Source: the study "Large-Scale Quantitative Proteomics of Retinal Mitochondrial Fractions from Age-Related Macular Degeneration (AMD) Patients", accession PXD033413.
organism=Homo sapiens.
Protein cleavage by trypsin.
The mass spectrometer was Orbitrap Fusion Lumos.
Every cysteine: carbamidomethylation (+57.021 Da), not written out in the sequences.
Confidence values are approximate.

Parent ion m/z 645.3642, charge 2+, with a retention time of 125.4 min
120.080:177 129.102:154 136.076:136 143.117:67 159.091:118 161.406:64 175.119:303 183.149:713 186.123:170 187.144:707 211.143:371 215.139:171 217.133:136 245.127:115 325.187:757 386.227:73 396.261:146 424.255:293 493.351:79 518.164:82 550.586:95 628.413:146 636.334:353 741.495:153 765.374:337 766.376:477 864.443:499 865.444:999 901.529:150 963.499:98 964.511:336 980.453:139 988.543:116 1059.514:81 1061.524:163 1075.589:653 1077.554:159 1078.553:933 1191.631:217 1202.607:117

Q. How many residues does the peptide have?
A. Its length is 11 residues.

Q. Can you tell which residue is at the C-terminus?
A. R, that is, arginine.

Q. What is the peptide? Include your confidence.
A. TLSSCLLNLIR - 99%

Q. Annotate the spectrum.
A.
a2 187.144
y9 1075.589
y1 175.119
b2 215.139
y6 741.495
y7 901.529
y5 628.413